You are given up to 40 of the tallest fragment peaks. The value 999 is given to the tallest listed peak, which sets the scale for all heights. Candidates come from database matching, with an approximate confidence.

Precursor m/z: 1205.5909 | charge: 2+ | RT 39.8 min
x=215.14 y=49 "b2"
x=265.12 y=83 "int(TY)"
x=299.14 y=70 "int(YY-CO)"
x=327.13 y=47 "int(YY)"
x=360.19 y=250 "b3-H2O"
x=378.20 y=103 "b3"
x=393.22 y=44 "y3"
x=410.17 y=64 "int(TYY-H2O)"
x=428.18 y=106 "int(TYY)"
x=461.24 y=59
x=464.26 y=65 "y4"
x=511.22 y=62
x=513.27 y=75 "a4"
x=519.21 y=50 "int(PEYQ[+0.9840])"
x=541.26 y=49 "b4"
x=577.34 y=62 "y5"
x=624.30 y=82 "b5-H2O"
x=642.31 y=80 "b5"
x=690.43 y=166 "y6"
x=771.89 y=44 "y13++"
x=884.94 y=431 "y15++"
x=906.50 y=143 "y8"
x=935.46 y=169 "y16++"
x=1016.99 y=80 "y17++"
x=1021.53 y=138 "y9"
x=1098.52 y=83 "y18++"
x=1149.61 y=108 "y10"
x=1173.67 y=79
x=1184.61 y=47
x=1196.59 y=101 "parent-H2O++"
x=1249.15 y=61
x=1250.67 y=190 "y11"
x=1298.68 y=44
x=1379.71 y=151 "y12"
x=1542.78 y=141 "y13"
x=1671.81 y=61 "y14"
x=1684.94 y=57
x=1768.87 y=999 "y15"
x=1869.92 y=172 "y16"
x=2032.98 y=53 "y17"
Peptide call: LTYYTPEYQ[+0.9840]TKDTDILAAFR
Estimated confidence: 99%
Molecular formula: C111H164N24O36
Precursor mass error: -2.8 ppm
Intensity explained: 92%

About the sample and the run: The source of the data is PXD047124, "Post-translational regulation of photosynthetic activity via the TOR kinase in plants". The sample originates from Nicotiana benthamiana. Sample conditions: material: leaf; treatment: vehicle (DMSO). The proteins underwent trypsin digestion. The peptide ions were fragmented by HCD; the mass spectrometer was Q Exactive.